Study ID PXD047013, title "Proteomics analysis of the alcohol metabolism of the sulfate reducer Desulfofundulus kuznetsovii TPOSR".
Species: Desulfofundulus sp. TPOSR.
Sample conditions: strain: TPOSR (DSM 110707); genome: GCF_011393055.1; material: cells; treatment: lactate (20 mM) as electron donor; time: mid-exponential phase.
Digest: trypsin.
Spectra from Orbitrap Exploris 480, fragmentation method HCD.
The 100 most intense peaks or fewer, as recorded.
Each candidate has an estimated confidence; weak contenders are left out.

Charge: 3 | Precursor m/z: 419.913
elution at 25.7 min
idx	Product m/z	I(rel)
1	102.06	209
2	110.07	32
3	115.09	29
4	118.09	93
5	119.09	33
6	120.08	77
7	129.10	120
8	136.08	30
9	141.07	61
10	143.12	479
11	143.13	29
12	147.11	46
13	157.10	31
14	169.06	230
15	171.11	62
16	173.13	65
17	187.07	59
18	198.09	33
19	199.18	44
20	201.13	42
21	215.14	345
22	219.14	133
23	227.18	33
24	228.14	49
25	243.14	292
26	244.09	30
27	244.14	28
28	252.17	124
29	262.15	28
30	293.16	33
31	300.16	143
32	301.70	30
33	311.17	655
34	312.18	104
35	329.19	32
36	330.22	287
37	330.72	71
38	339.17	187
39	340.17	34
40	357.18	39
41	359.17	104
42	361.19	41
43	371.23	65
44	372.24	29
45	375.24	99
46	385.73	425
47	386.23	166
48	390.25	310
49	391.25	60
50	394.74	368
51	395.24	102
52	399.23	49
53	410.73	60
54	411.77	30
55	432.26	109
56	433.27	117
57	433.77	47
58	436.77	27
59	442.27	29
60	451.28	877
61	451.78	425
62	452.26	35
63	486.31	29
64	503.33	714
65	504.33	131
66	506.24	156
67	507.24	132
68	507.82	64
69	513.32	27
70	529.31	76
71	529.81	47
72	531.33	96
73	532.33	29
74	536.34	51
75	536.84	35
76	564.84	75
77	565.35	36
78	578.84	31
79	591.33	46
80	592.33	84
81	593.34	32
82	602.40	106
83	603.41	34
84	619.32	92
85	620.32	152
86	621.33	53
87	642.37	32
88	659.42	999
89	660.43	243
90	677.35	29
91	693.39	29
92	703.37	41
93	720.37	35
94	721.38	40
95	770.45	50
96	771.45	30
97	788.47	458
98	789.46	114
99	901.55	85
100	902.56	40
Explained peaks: 102.06 = a1+, 129.10 = y1-H2O+, 143.12 = int(GI-CO), 147.11 = y1+, 157.10 = int(GV), 169.06 = b2-H2O+, 171.11 = int(GI), 173.13 = int(IS-CO), 187.07 = b2+, 199.18 = int(IL-CO), 201.13 = int(IS), 215.14 = int(LE-CO), 227.18 = int(IL), 228.14 = int(GGI), 243.14 = int(LE), 244.09 = b3+, 244.14 = int(SR), 252.17 = y4++, 300.16 = int(LEG), 301.70 = y5++, 329.19 = a4+, 330.22 = y6++, 330.72 = y6++ iso1, 339.17 = b4-H2O+, 340.17 = b4-H2O+ iso1, 357.18 = b4+, 372.24 = y3-H2O+, 385.73 = y7-H2O++, 386.23 = y7-H2O++ iso1, 390.25 = y3+, 391.25 = y3+ iso1, 394.74 = y7++, 395.24 = y7++ iso1, 399.23 = int(LEGV), 442.27 = y8-H2O++, 451.28 = y8++, 451.78 = y8++ iso1, 486.31 = y4-NH3+, 503.33 = y4+, 504.33 = y4+ iso1, 507.82 = y9++, 536.34 = y10++, 536.84 = y10++ iso1, 564.84 = y11++, 565.35 = y11++ iso1, 602.40 = y5+, 659.42 = y6+, 660.43 = y6+ iso1, 770.45 = y7-H2O+, 771.45 = y7-H2O+ iso1, 788.47 = y7+, 789.46 = y7+ iso1, 901.55 = y8+
Top hit: EGGILEGVISRK [99%]
Monoisotopic mass: 1256.7089 Da
Intensity explained: 73%
Neutral mass: 1256.717 Da
Order not shown by the fragments: S10-R11